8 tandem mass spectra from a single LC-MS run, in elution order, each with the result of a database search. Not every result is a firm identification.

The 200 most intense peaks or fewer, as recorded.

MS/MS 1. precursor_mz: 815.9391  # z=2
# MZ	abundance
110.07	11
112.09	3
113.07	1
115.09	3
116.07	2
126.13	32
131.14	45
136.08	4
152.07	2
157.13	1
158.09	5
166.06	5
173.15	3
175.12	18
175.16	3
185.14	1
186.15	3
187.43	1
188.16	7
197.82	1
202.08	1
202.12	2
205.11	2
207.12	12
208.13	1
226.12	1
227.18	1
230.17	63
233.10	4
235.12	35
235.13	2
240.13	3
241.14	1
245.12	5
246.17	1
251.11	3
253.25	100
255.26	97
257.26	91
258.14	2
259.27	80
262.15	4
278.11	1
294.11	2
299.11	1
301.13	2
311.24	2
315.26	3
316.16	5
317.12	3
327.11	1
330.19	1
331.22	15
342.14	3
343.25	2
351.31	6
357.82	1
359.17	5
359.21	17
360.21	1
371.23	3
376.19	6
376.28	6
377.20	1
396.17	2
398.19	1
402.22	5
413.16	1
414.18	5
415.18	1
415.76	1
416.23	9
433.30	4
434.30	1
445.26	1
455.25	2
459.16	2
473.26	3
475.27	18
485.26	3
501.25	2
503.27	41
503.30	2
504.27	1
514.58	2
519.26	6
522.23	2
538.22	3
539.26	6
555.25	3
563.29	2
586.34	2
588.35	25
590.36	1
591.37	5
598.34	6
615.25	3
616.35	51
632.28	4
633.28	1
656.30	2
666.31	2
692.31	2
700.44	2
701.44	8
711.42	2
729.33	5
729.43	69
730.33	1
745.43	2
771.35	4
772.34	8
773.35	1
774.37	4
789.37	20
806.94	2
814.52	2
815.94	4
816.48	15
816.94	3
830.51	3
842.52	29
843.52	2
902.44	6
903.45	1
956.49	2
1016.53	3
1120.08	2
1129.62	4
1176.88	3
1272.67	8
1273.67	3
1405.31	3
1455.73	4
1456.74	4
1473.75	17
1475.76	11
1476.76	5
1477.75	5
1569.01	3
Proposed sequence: [TMT6plex]-EGSLLLPH[Oxidation]YNSR (0.35) or [TMT6plex]-EGSILLPH[Oxidation]YNSR (0.35)
Interpreted peaks, assuming the first: 729.43 b5 | 230.17 whole tag | 616.35 b4 | 131.14 reporter | 503.27 b3 | 126.13 reporter | 842.52 b6 | 588.35 a4 | 789.37 y6 | 475.27 a3 | 175.12 y1 | 359.21 b1 | 331.22 a1 | 110.07 imm. H | 416.23 b2 | 772.34 y6-NH3 | 1272.67 y11 | 701.44 a5 | 376.19 y3 | 539.26 y4 | 598.34 b4-H2O | 902.44 y7 | 158.09 y1-NH3 | 359.17 y3-NH3 | 414.18 PH[Oxidation]Y internal | 245.12 y2-NH3 | 262.15 y2 | 815.94 p(2+) | 136.08 imm. Y | 771.35 y6-H2O | 240.13 GSL-H2O internal | 615.25 PH[Oxidation]YNS internal | 485.26 b3-H2O | 112.09 imm. R-NH3 | 1273.67 y11+i | 371.23 GSLL internal | 806.94 p-H2O(2+) | 814.52 a6 | 711.42 b5-H2O | 692.31 y5 | 258.14 GSL internal | 522.23 y4-NH3 | 843.52 b6+i | 773.35 y6-NH3+i | 241.14 GSL-H2O internal+i | 415.18 PH[Oxidation]Y internal+i | 903.45 y7+i | 377.20 y3+i | 504.27 b3+i | 360.21 b1+i

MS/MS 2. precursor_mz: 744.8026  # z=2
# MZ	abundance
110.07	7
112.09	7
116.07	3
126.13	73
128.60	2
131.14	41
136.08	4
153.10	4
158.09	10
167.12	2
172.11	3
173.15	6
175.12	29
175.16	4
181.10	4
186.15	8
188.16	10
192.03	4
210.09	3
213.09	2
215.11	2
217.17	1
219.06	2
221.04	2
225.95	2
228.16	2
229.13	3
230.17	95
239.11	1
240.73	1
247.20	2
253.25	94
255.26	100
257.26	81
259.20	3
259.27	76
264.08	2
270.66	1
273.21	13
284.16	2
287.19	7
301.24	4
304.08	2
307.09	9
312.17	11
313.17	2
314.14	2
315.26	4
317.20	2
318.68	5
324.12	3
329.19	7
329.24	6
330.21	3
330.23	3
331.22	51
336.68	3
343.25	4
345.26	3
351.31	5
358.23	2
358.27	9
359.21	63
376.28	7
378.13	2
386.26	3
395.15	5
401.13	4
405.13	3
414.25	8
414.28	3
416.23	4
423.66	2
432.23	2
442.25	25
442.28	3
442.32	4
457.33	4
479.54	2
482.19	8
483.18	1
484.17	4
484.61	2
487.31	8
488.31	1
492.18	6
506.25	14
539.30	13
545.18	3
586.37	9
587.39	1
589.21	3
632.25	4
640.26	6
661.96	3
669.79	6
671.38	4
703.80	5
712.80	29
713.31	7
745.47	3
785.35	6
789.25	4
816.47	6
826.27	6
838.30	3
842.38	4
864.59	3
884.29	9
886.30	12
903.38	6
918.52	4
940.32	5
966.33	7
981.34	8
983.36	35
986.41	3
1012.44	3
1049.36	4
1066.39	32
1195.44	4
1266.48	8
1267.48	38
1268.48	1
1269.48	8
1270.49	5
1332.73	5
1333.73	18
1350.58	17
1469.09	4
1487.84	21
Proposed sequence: [+229.1629]-EM[+15.9949]PPC[+45.9877]GTSAC[+45.9877]R (0.90)
Interpreted peaks: 230.17 whole tag | 126.13 reporter | 359.21 b1 | 331.22 a1 | 131.14 reporter | 983.36 y9 | 1066.39 y10-CH4SO | 712.80 p-CH4SO(2+) | 175.12 y1 | 442.25 b2-CH4SO | 506.25 b2 | 539.30 b3-CH4SO | 886.30 y8 | 158.09 y1-NH3 | 307.09 y2-NH3 | 482.19 y4 | 713.31 p-CH4SO(2+)+i | 966.33 y9-NH3 | 112.09 imm. R-NH3 | 640.26 y6 | 785.35 b5-CH4SO | 492.18 y9(2+) | 395.15 y3 | 789.25 y7 | 842.38 b6-CH4SO | 401.13 PPC[+45.9877]G internal | 324.12 y2 | 405.13 PC[+45.9877]GT internal | 589.21 PPC[+45.9877]GTS internal | 378.13 y3-NH3 | 304.08 PC[+45.9877]G internal | 483.18 y9-H2O(2+)

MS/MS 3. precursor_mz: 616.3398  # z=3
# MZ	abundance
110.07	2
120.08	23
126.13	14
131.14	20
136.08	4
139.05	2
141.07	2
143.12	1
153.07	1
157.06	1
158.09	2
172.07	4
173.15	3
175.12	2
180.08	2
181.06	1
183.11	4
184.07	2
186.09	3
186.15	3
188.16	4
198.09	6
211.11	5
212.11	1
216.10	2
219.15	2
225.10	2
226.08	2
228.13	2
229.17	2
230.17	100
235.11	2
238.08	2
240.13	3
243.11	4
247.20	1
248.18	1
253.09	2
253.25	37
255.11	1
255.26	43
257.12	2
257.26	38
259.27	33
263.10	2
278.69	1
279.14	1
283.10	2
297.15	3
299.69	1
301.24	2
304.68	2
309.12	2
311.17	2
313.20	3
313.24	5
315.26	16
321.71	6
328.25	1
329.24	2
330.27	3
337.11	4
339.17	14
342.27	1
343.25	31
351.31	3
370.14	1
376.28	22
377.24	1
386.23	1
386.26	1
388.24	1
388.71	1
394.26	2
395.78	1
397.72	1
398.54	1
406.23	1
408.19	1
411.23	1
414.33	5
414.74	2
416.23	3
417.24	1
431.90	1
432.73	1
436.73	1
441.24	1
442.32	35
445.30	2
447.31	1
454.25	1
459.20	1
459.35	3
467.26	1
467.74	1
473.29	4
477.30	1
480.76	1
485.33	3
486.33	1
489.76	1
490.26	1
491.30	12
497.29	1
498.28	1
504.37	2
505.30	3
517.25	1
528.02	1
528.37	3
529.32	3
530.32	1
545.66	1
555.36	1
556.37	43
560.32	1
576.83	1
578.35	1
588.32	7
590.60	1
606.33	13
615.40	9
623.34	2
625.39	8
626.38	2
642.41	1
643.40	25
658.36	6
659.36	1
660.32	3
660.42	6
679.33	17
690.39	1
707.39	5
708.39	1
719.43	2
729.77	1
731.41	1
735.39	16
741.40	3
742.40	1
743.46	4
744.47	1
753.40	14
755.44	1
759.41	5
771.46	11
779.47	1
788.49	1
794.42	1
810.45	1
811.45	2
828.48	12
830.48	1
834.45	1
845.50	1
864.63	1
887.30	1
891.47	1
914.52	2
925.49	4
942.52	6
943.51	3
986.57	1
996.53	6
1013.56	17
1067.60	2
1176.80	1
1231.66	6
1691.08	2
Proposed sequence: unknown

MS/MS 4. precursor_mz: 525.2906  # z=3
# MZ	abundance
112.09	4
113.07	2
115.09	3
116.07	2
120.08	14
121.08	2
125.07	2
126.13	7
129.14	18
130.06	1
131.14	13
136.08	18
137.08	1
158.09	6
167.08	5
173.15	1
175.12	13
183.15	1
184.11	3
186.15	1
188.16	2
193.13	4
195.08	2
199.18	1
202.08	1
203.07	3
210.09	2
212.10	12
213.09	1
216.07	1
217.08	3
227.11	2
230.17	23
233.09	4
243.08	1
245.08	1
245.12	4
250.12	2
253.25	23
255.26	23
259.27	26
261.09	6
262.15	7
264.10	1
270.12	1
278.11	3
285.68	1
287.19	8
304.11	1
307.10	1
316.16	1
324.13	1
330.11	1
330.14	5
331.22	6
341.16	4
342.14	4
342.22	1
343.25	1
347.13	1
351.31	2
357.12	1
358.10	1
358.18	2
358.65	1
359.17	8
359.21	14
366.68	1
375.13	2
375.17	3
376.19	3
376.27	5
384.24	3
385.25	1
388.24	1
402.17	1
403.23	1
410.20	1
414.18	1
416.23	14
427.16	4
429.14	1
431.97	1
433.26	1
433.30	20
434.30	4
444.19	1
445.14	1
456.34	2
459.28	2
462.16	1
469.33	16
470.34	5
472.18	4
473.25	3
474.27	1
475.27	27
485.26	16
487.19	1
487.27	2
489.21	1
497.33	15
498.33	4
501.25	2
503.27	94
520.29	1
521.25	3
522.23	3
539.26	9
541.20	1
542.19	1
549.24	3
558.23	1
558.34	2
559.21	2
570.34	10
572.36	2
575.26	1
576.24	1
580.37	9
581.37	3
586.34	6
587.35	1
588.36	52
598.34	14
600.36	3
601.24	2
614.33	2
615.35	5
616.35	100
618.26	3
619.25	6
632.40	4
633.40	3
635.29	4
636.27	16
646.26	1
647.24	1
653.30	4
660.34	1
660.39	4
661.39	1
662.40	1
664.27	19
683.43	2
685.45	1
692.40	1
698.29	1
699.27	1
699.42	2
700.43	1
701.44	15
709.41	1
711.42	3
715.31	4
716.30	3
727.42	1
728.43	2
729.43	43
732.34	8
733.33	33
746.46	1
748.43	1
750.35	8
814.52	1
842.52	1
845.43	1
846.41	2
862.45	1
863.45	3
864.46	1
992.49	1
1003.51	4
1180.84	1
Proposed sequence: no reliable match

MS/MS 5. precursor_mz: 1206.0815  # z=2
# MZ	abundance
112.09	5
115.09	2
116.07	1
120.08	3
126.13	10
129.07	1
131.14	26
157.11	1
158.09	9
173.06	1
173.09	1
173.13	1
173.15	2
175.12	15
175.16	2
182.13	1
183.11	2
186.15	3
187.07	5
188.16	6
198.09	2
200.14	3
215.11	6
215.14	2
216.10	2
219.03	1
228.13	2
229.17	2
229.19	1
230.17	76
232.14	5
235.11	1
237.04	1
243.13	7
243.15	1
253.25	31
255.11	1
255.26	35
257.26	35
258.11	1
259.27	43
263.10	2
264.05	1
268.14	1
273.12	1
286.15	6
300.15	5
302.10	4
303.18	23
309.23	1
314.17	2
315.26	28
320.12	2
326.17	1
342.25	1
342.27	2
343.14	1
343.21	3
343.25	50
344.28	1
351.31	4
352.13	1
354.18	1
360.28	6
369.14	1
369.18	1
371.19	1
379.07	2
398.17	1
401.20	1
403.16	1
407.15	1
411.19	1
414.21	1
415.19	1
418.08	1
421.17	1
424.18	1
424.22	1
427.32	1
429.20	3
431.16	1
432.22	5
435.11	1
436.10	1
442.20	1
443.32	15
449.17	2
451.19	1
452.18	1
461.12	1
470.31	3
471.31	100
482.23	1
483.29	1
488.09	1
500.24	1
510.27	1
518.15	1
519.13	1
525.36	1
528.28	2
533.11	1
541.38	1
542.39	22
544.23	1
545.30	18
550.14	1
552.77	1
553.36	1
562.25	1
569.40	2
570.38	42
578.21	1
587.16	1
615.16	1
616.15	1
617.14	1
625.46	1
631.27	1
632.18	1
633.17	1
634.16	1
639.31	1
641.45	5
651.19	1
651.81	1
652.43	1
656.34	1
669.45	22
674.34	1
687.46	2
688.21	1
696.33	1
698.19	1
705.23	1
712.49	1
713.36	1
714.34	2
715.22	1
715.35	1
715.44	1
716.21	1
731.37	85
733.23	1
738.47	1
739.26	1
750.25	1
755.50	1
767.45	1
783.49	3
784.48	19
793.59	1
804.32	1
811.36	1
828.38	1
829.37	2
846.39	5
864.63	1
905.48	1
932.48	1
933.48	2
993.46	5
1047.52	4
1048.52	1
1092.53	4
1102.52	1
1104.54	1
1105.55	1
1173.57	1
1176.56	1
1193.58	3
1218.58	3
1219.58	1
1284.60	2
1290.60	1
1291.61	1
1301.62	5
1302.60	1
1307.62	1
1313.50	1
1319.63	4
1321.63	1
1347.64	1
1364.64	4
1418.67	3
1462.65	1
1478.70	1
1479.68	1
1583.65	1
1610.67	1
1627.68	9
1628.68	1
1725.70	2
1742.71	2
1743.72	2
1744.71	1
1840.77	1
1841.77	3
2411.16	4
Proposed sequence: [+229.1629]-LQVVN[+0.9840]C[+45.9877]NGNTVFDGELEAGR (0.90)
Interpreted peaks: 471.31 b2 | 731.37 y7 | 230.17 whole tag | 343.25 b1 | 570.38 b3 | 315.26 a1 | 131.14 reporter | 303.18 y3 | 542.39 a3 | 669.45 b4 | 784.48 b5 | 545.30 y5 | 175.12 y1 | 443.32 a2 | 126.13 reporter | 1627.68 y15 | 158.09 y1-NH3 | 243.13 EL internal | 286.15 y3-NH3 | 215.11 y2-NH3 | 1301.62 b10-H2O | 641.45 a4 | 993.46 y9 | 300.15 GEL internal | 112.09 imm. R-NH3 | 846.39 y8 | 232.14 y2 | 432.22 y4 | 187.07 GE internal | 1092.53 y10 | 2411.16 p | 1364.64 y13 | 1319.63 b10 | 1047.52 b7 | 302.10 DGE internal | 120.08 imm. F | 1218.58 b9 | 200.14 QV-CO internal | 429.20 GELE internal | 1841.77 y17 | 1193.58 y11 | 1743.72 y16+i | 714.34 y7-NH3 | 933.48 b6 | 1742.71 y16 | 1725.70 y16-NH3 | 228.13 QV internal | 320.12 FDG internal | 263.10 FD internal | 314.17 VVN[+0.9840] internal | 449.17 FDGE internal | 198.09 NT-H2O internal | 216.10 NT internal | 829.37 y8-NH3 | 528.28 y5-NH3 | 215.14 EL-CO internal | 379.07 N[+0.9840]C[+45.9877]N internal | 1104.54 b8 | 713.36 y7-H2O | 1302.60 b10-NH3 | 157.11 y1-H2O | 415.19 y4-NH3 | 255.11 GNT-H2O internal | 1628.68 y15+i | 273.12 GNT internal | 674.34 y6 | 1290.60 y12-NH3 | 129.07 AG internal | 436.10 N[+0.9840]C[+45.9877]NG internal | 264.05 C[+45.9877]N internal | 656.34 y6-H2O | 173.06 DG internal | 235.11 FD-CO internal | 258.11 EAG internal | 767.45 b5-NH3 | 1307.62 y12 | 553.36 b3-NH3 | 371.19 LEAG internal | 414.21 y4-H2O | 1478.70 y14 | 652.43 b4-NH3 | 1176.56 y11-NH3 | 905.48 a6 | 435.11 C[+45.9877]NGN internal | 1048.52 b7+i | 828.38 y8-H2O | 715.35 y7-NH3+i | 1219.58 b9+i

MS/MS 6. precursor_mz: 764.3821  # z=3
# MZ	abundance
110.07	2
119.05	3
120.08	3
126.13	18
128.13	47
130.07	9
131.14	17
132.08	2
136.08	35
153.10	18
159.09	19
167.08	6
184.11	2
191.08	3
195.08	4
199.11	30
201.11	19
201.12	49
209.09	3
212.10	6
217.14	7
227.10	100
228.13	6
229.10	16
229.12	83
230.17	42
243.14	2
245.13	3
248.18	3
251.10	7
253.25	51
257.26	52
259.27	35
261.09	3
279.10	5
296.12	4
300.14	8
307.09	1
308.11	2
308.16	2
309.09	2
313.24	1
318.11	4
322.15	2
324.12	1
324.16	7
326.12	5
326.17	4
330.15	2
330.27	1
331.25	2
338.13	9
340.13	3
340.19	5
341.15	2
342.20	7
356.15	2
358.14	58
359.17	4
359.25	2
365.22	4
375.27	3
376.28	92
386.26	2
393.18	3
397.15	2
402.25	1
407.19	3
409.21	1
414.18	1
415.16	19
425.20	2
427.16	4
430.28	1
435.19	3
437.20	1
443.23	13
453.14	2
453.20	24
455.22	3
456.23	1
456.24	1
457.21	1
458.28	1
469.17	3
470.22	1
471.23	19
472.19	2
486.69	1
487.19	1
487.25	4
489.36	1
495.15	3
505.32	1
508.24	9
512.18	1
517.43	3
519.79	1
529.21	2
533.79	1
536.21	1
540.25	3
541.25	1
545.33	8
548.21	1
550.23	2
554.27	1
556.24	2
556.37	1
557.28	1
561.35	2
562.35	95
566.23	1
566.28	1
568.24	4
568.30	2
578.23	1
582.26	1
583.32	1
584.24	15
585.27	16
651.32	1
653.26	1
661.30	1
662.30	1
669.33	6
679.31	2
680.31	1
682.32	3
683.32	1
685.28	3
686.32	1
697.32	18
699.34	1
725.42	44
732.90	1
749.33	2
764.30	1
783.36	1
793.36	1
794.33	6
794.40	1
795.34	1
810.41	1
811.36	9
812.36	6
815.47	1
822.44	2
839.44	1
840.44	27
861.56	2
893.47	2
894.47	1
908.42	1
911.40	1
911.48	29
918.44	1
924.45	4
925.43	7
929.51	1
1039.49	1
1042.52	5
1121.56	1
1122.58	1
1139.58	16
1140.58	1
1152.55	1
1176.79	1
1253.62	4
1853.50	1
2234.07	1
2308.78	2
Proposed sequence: VEIPEPEMINPMADYWK[TMT6plex] (0.99)
Formula: C102[13C]4H160N21[15N]O30S2
Interpreted peaks: 227.10 PE internal | 562.35 y2 | 376.28 y1 | 229.12 b2 | 358.14 PEM internal | 201.12 a2 | 128.13 reporter | 725.42 y3 | 230.17 whole tag | 136.08 imm. Y | 199.11 PE-CO internal | 911.48 y5 | 840.44 y4 | 453.20 PEPE internal | 201.11 PM-CO internal | 415.16 PMAD internal | 159.09 imm. W | 471.23 PEMI internal | 126.13 reporter | 697.32 PEPEMI internal | 131.14 reporter | 229.10 PM internal | 1139.58 y7 | 585.27 PEMIN internal | 584.24 PEPEM internal | 338.13 EPE-H2O internal | 300.14 PMA internal | 545.33 y2-NH3 | 324.16 PEP internal | 925.43 b8 | 342.20 b3 | 251.10 DY-CO internal | 217.14 MI-CO internal | 212.10 NP internal | 228.13 IN internal | 279.10 DY internal | 340.19 EIP internal | 1042.52 y6 | 318.11 MAD internal | 1253.62 y8 | 359.17 MIN internal | 261.09 EM internal | 340.13 PEM-H2O internal | 682.32 PEMINP internal | 245.13 MI internal | 209.09 PE-H2O internal | 568.30 b5 | 359.25 y1-NH3 | 822.44 y4-H2O | 184.11 NP-CO internal | 893.47 y5-H2O | 356.15 EPE internal | 243.14 EI internal | 794.40 b7 | 578.23 PMADY internal | 487.19 EPEM internal | 1121.56 y7-H2O | 414.18 NPMA internal | 1152.55 b10 | 764.30 PMADYW internal | 536.21 ADYW internal | 1140.58 y7+i | 456.24 y5(2+) | 456.23 MINP internal | 894.47 y5-H2O+i

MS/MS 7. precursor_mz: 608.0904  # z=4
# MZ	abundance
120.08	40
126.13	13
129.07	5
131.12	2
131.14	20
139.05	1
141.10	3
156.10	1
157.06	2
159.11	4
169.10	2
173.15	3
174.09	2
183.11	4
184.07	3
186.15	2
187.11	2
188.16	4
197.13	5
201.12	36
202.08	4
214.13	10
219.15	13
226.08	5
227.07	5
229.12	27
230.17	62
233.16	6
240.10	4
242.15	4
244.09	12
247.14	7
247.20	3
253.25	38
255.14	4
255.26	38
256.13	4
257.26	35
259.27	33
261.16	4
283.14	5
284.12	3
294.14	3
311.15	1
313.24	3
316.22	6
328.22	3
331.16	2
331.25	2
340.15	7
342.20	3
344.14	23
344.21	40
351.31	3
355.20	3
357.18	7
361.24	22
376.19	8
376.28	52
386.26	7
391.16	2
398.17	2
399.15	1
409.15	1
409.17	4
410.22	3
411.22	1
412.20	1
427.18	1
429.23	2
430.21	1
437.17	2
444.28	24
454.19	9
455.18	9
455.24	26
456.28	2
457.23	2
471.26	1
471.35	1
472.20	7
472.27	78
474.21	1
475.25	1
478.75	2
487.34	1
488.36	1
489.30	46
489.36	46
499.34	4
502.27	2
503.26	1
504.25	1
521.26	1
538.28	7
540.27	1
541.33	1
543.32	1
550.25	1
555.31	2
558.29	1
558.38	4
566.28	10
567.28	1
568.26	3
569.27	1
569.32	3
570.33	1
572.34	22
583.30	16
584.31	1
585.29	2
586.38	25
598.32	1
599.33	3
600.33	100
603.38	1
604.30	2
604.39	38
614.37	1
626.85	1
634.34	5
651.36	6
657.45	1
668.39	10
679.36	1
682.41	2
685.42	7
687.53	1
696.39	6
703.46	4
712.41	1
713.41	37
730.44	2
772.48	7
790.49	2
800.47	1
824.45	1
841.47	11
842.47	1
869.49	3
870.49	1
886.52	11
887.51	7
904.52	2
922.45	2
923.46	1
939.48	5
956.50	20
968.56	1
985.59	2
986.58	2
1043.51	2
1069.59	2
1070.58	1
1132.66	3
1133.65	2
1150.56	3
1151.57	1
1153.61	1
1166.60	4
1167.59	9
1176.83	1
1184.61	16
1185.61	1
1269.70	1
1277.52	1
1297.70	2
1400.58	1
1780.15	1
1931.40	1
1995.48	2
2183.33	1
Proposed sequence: [TMT6plex]-NQQLQDLDLFVNS[Dehydrated]VDLK[TMT6plex] (0.45) or [TMT6plex]-NQQLQDLDIFVNS[Dehydrated]VDIK[TMT6plex] (0.45)
Interpreted peaks, assuming the first: 600.33 b3 | 472.27 b2 | 230.17 whole tag | 376.28 y1 | 489.36 y2 | 120.08 imm. F | 344.21 b1 | 604.39 y3 | 713.41 b4 | 201.12 DL-CO internal | 229.12 DL internal | 455.24 b2-NH3 | 586.38 y3-H2O | 444.28 a2 | 344.14 DLD internal | 572.34 a3 | 131.14 reporter | 956.50 b6 | 583.30 b3-NH3 | 1184.61 b8 | 126.13 reporter | 219.15 FV-CO internal | 244.09 QD internal | 886.52 y6 | 841.47 b5 | 1167.59 b8-NH3 | 376.19 DLF internal | 357.18 LQD internal | 772.48 y5 | 472.20 QDLD internal | 247.14 FV internal | 696.39 b4-NH3 | 233.16 LF-CO internal | 316.22 a1 | 283.14 VNS[Dehydrated] internal | 939.48 b6-NH3 | 242.15 QL internal | 261.16 LF internal | 703.46 y4 | 1166.60 b8-H2O | 184.07 NS[Dehydrated] internal | 284.12 S[Dehydrated]VD internal | 342.20 LDL internal | 869.49 y6-NH3 | 141.10 S[Dehydrated]V-CO internal | 1132.66 y8 | 457.23 DLDL internal | 985.59 y7 | 1133.65 y8+i | 398.17 NS[Dehydrated]VD internal | 1297.70 b9 | 1069.59 b7 | 169.10 S[Dehydrated]V internal | 614.37 y9-H2O(2+) | 1185.61 b8+i | 471.35 y2-H2O | 1269.70 a9 | 870.49 y6-NH3+i | 430.21 FVNS[Dehydrated] internal | 824.45 b5-NH3 | 968.56 y7-NH3 | 475.25 DLFV internal | 1070.58 b7+i | 842.47 b5+i | 584.31 b3-NH3+i

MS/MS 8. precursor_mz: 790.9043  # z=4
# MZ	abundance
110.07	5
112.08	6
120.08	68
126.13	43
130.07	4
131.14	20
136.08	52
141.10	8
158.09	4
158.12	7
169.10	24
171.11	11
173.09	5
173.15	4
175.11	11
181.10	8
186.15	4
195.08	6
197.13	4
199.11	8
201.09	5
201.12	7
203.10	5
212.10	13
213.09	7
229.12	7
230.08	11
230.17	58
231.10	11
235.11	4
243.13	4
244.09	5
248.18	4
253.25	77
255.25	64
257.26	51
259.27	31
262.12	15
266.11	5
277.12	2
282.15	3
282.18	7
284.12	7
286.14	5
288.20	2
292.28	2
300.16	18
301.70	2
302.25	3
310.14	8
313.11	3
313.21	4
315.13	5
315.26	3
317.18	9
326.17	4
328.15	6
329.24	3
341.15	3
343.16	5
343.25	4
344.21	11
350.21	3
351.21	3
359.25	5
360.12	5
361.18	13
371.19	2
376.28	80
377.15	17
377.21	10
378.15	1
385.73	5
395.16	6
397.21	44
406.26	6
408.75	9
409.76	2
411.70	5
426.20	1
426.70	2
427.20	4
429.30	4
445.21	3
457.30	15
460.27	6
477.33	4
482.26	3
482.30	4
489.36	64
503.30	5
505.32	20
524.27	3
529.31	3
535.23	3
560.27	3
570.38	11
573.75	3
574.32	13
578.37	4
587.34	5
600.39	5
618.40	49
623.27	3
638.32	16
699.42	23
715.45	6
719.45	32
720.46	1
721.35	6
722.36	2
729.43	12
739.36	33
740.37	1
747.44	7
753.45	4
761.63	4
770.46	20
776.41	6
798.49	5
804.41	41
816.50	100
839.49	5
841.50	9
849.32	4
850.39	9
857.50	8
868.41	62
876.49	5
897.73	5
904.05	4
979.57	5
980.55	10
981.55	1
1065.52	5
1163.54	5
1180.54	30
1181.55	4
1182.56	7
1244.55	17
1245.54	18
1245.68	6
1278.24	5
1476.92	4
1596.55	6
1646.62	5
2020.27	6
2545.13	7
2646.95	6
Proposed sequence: [TMT6plex]-M[Oxidation]FNTEFNDIAENPALDLYPTELK[TMT6plex] with an M+1 precursor (0.75) or [TMT6plex]-M[Oxidation]FNTEFNDIAEN[Deamidated]PALDLYPTELK[TMT6plex] (0.15) or [TMT6plex]-M[Oxidation]FNTEFN[Deamidated]DIAENPALDLYPTELK[TMT6plex] (0.05)
Interpreted peaks, assuming the first: 816.50 y5 | 376.28 y1 | 120.08 imm. F | 489.36 y2 | 868.41 b5 | 230.17 whole tag | 136.08 imm. Y | 618.40 y3 | 397.21 PALD internal | 126.13 reporter | 804.41 b5-CH4SO | 739.36 b4 | 719.45 y4 | 1180.54 b8-CH4SO | 131.14 reporter | 300.16 DIA internal | 1244.55 b8 | 377.15 FND internal | 638.32 b3 | 574.32 b3-CH4SO | 377.21 b1 | 850.39 b5-H2O | 408.75 y5(2+) | 310.14 PTE-H2O internal | 282.18 PAL internal | 460.27 b2-CH4SO | 721.35 b4-H2O | 328.15 PTE internal | 600.39 y3-H2O | 1065.52 b7-CH4SO | 343.16 NDI internal | 798.49 y5-H2O | 315.13 AEN internal | 979.57 y6 | 359.25 y1-NH3 | 1181.55 b8-CH4SO+i | 341.15 ENP internal | 524.27 b2 | 722.36 b4-H2O+i | 740.37 b4+i | 720.46 y4+i | 378.15 FND internal+i

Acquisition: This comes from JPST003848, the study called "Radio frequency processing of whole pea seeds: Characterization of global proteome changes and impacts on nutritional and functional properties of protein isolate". The sample comes from Lathyrus oleraceus subsp. oleraceus. Conditions of this sample: material: seed protein isolate. The digest was prepared with trypsin. The instrument was Q Exactive.